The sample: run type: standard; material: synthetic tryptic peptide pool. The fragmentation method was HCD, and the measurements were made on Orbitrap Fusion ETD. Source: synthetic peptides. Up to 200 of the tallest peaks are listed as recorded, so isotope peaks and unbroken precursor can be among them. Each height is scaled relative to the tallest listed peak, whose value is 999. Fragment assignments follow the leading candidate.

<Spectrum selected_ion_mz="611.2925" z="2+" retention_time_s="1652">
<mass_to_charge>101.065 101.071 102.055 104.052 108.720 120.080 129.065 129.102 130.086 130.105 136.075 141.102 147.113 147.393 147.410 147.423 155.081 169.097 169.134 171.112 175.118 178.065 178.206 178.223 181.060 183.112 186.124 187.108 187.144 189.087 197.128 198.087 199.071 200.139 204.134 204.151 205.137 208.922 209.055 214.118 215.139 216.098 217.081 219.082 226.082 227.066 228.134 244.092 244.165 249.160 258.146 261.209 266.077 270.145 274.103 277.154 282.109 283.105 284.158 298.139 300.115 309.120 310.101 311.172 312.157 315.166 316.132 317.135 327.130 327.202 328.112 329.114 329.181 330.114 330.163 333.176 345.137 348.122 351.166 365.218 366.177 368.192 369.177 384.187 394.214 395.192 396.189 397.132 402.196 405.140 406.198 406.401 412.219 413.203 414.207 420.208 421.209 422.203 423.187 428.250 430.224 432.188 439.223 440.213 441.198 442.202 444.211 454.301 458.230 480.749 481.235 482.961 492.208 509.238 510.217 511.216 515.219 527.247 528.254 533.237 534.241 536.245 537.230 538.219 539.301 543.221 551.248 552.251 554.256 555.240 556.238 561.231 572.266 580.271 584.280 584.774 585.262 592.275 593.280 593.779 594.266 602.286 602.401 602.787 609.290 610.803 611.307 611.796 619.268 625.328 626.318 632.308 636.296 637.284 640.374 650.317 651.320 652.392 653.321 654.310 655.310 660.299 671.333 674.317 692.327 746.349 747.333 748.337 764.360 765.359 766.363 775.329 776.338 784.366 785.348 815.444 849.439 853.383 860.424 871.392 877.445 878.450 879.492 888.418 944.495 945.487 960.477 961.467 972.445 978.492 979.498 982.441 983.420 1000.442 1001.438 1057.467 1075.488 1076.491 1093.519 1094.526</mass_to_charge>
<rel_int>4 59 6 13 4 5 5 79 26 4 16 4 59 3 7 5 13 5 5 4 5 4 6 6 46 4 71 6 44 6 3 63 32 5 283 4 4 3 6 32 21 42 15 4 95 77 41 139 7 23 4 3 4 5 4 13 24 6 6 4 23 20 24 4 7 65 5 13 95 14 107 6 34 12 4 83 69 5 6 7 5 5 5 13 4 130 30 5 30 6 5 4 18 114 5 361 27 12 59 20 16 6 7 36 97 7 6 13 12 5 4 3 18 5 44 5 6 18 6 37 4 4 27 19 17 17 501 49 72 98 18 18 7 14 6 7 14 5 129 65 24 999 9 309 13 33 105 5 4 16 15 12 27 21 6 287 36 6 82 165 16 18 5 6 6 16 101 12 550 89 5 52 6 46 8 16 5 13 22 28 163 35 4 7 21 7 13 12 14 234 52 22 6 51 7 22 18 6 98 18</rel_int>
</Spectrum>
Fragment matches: y1 +K = 147.11, y2 +G = 204.13, y3 +E = 333.18, y4 +S = 420.21, y5 +M = 551.25, y6 +V = 650.32, y7 +N = 764.36, y8 +L = 877.45, y8(2+) = 439.22, y9 +T = 978.49, y10 +D = 1093.52, b2 +QD = 244.09, b3 +T = 345.14, b5 +LN = 572.27, b6 +V = 671.33, y1-H2O = 129.10, y1-NH3 = 130.09, y2-H2O = 186.12, y2-NH3 = 187.11, y3-H2O = 315.17, y4-H2O = 402.20, y5-H2O = 533.24, y6-H2O = 632.31, y7-H2O = 746.35, y7-NH3 = 747.33, y8-NH3 = 860.42, y8-H2O(2+) = 430.22, y9-H2O = 960.48, y9-NH3 = 961.47, y9-NH3(2+) = 481.24, b2-H2O = 226.08, b2-NH3 = 227.07, b3-H2O = 327.13, b3-NH3 = 328.11, b4-H2O = 440.21, b4-NH3 = 441.20, b5-H2O = 554.26, b5-NH3 = 555.24, b6-H2O = 653.32, b6-NH3 = 654.31, b7-H2O = 784.37, b7-NH3 = 785.35, b8-H2O = 871.39, b9-H2O = 1000.44, b10-H2O = 1057.47, a1 = 101.07, a2 = 216.10, p-H2O(2+) = 602.29, internal TL-CO = 187.14, internal DT-CO = 189.09, internal TL-H2O = 197.13, internal DT-H2O = 199.07, internal LN-CO = 200.14, internal NV = 214.12, internal TL = 215.14, internal DT = 217.08, internal MS = 219.08, internal LN = 228.13, internal SEG = 274.10, internal TLN-H2O = 311.17, internal DTL-H2O = 312.16, internal LNV = 327.20, internal TLN = 329.18, internal MSE-H2O = 330.11, internal DTL = 330.16, internal MSE = 348.12, internal MSEG = 405.14, internal TLNV = 428.25, internal NVMS = 432.19, internal DTLN = 444.21, imm(E) = 102.06, imm(M) = 104.05, y1-H2O M+1 = 130.11, y2 M+1 = 205.14, b3-NH3 M+1 = 329.11, y4 M+1 = 421.21, b4-NH3 M+1 = 442.20, y5-H2O M+1 = 534.24, y5 M+1 = 552.25, b5-NH3 M+1 = 556.24, p-H2O(2+) M+1 = 602.79, y6 M+1 = 651.32, b6-NH3 M+1 = 655.31, y7-NH3 M+1 = 748.34, y7 M+1 = 765.36, y7 M+2 = 766.36, y8 M+1 = 878.45, y9 M+1 = 979.50, b9-H2O M+1 = 1001.44, y10 M+1 = 1094.53
Call: QDTLNVMSEGK
Reliability: very high
Share of listed intensity explained: 78%; Bonds covered: 10 of 10; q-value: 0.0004; Observed mass: 1220.570 Da; Residues whose order the peaks leave open: none